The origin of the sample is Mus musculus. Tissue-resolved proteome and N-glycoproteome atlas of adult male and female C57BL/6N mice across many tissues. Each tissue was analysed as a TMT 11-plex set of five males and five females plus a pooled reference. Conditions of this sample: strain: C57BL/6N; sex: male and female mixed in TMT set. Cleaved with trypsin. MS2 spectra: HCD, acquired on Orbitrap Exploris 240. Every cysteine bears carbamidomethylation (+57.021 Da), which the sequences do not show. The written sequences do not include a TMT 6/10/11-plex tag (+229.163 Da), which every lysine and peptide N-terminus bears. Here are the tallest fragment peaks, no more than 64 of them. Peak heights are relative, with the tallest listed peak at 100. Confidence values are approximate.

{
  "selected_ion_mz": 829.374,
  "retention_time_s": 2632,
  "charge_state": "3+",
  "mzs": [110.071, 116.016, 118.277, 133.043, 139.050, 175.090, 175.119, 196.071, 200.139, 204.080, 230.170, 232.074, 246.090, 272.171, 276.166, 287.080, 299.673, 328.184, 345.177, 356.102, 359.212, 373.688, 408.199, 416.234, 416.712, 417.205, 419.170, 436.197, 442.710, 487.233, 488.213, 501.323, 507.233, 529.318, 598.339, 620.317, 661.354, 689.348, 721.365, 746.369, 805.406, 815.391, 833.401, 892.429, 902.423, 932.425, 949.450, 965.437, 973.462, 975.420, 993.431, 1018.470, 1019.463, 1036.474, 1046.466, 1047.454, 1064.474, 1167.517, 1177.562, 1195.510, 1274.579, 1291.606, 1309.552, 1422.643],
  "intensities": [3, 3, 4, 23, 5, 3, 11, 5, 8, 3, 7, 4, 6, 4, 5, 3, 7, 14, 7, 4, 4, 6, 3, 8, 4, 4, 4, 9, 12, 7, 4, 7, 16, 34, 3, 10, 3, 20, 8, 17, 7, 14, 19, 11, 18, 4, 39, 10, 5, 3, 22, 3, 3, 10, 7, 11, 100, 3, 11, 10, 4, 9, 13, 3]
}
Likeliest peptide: EGICGSCAMNIN[Deamidated]GGNTLACTR (99%)
Modified residues: deamidation on N12
Formula: C94[13C]4H165N30[15N]O36S4
Monoisotopic mass: 2485.1021 Da
Intensity explained: 78%
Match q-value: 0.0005
From protein: Succinate dehydrogenase [ubiquinone] iron-sulfur subunit, mitochondrial (Sdhb, Q9CQA3)
Species: Mus musculus
Precursor neutral mass: 2485.100 Da
Order taken from the database: G14-N15
Assigned peaks:
1064.47  b8
949.45  y9
529.32  b3
133.04  imm(C(cam))
993.43  b7
689.35  b4
833.40  b6
746.37  b5
507.23  y4
815.39  b6-18
1309.55  b10
1047.45  y10-17
1177.56  y11
892.43  y8
175.12  y1
620.32  y5
965.44  a7
1195.51  b9
1036.47  a8
436.20  y3
1291.61  y12
416.23  b2
721.37  y6
230.17  whole tag
805.41  a6
1046.47  b8-18
501.32  a3
246.09  MN internal
276.17  y2
1274.58  y12-17
359.21  b1
232.07  CA internal
419.17  y3-17
932.43  y9-17
1422.64  b11
975.42  b7-18
661.35  a4
204.08  CA-28 internal
1167.52  a9